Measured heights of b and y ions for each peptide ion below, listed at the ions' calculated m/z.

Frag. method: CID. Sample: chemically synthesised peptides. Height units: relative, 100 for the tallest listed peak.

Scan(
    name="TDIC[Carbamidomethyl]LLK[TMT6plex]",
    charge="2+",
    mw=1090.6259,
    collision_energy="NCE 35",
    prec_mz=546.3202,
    Mz=np.array([217.0819, 330.1660, 376.2757, 381.7409, 438.2829, 489.3598, 490.1966, 495.7964, 602.4438, 603.2807, 716.3647, 762.4745, 875.5586]),
    intensity=np.array([2, 7, 100, 8, 31, 90, 39, 3, 36, 54, 46, 29, 2]),
    assignment=["b2", "b3", "y1", "y4 2+", "y5 2+", "y2", "b4", "y6 2+", "y3", "b5", "b6", "y4", "y5"]
)

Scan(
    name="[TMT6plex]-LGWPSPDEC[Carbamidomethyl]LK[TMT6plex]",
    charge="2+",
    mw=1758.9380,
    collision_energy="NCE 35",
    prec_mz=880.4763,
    Mz=np.array([343.2543, 376.2757, 400.2757, 489.3598, 495.7600, 586.3550, 587.8024, 649.3904, 680.8420, 683.4078, 770.4398, 778.4330, 893.4600, 982.5195, 990.5128, 1077.5448, 1111.5621, 1174.5975, 1271.5928, 1360.6769, 1384.6769, 1417.6984]),
    intensity=np.array([9, 9, 25, 4, 3, 52, 11, 10, 2, 2, 13, 35, 1, 25, 21, 6, 6, 100, 3, 4, 6, 17]),
    assignment=["b1", "y1", "b2", "y2", "y6 2+", "b3", "y8 2+", "y3", "y9 2+", "b4", "b5", "y4", "y5", "b7", "y6", "y7", "b8", "y8", "b9", "y9", "b10", "y10"]
)

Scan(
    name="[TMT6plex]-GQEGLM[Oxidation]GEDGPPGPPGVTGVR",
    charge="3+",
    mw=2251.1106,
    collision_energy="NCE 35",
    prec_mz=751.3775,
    Mz=np.array([274.1874, 287.1917, 331.2088, 343.2032, 391.7296, 415.2502, 432.2565, 468.7667, 517.2931, 531.3250, 544.2928, 545.8038, 588.3464, 601.3143, 603.3173, 667.8386, 685.3992, 696.3493, 714.3984, 769.8670, 782.4519, 826.4091, 839.4734, 854.9198, 861.4338, 918.4553, 919.4411, 936.5261, 983.4704, 1033.5789, 1047.4978, 1090.6003, 1162.5248, 1205.6273, 1219.5463, 1316.5990, 1470.6732]),
    intensity=np.array([2, 2, 11, 3, 19, 5, 23, 3, 100, 6, 10, 15, 7, 15, 10, 6, 14, 19, 28, 5, 45, 3, 14, 5, 32, 6, 4, 26, 2, 13, 20, 6, 14, 4, 32, 1, 7]),
    assignment=["y2", "b1", "y3", "y7 2+", "y8 2+", "b2", "y4", "y10 2+", "y11 2+", "y5", "b3", "y12 2+", "y6", "b4", "y13 2+", "y14 2+", "y7", "y15 2+", "b5", "y16 2+", "y8", "y17 2+", "y9", "y18 2+", "b6", "b7", "y19 2+", "y10", "y20 2+", "y11", "b8", "y12", "b9", "y13", "b10", "b11", "b13"]
)

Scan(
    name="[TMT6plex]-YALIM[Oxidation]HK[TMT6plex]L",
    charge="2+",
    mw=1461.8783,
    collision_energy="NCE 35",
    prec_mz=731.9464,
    Mz=np.array([393.2336, 443.7727, 464.2707, 487.7702, 489.3598, 500.3148, 535.8333, 577.3547, 626.4187, 666.3991, 690.4388, 773.4541, 837.4742, 886.5381, 974.5331, 999.6223, 1070.6593]),
    intensity=np.array([15, 1, 22, 10, 16, 1, 3, 33, 21, 100, 36, 23, 11, 11, 7, 9, 12]),
    assignment=["b1", "y5 2+", "b2", "b6 2+", "y2", "y6 2+", "y7 2+", "b3", "y3", "b7 2+", "b4", "y4", "b5", "y5", "b6", "y6", "y7"]
)

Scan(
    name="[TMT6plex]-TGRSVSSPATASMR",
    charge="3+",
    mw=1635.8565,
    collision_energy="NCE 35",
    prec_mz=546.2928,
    Mz=np.array([175.1190, 272.6739, 306.1594, 316.1899, 331.2179, 365.7241, 367.1867, 388.2393, 393.1915, 409.2401, 410.7027, 452.7561, 454.2187, 464.2286, 501.2825, 503.7529, 536.8011, 565.2762, 587.3249, 622.8434, 625.3195, 631.3725, 636.3134, 653.8303, 666.3595, 730.4409, 731.8797, 733.3661, 817.4730, 820.3982, 904.5049, 907.4302, 1006.4986, 1072.5948, 1093.5306]),
    intensity=np.array([15, 13, 3, 8, 2, 2, 16, 4, 6, 8, 3, 26, 4, 11, 7, 3, 100, 34, 30, 45, 2, 3, 18, 7, 82, 2, 25, 61, 2, 14, 2, 13, 6, 1, 7]),
    assignment=["y1", "b3 2+", "y2", "b4 2+", "b1", "b5 2+", "y7 2+", "b2", "y3", "b6 2+", "y8 2+", "b7 2+", "y9 2+", "y4", "b8 2+", "y10 2+", "b9 2+", "y5", "b10 2+", "b11 2+", "y12 2+", "b4", "y6", "y13 2+", "b12 2+", "b5", "b13 2+", "y7", "b6", "y8", "b7", "y9", "y10", "b9", "y11"]
)

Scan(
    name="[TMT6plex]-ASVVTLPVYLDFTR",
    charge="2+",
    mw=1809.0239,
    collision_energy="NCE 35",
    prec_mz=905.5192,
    Mz=np.array([301.2073, 388.2393, 423.2350, 487.3078, 538.2620, 586.3762, 651.3461, 687.4238, 800.5079, 814.4094, 996.6291, 1010.5306, 1123.6146, 1159.6924, 1224.6624, 1272.7765, 1323.7307, 1387.8035, 1422.7991, 1509.8312, 1635.9196]),
    intensity=np.array([31, 24, 40, 36, 4, 38, 4, 47, 93, 11, 9, 100, 27, 4, 58, 4, 42, 20, 13, 22, 4]),
    assignment=["b1", "b2", "y3", "b3", "y4", "b4", "y5", "b5", "b6", "y6", "b8", "y8", "y9", "b9", "y10", "b10", "y11", "b11", "y12", "y13", "b13"]
)

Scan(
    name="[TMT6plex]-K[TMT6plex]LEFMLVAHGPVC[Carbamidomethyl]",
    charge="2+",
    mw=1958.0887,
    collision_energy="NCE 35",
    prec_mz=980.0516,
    Mz=np.array([375.1697, 426.7234, 432.1911, 569.2501, 587.4281, 610.8775, 640.2872, 660.4117, 686.8412, 695.9302, 700.5121, 739.3556, 764.4597, 792.9705, 829.5547, 841.4968, 852.4396, 891.0311, 1107.6637, 1130.5486, 1220.7477, 1259.5912, 1319.8162, 1372.6752, 1390.8533, 1527.9121, 1584.9336]),
    intensity=np.array([6, 2, 17, 24, 10, 38, 13, 38, 2, 72, 6, 6, 35, 68, 14, 11, 5, 100, 17, 6, 29, 2, 52, 4, 71, 22, 7]),
    assignment=["y3", "y8 2+", "y4", "y5", "b1", "b6 2+", "y6", "b7 2+", "y12 2+", "b8 2+", "b2", "y7", "b9 2+", "b10 2+", "b3", "b11 2+", "y8", "b12 2+", "b5", "y10", "b6", "y11", "b7", "y12", "b8", "b9", "b10"]
)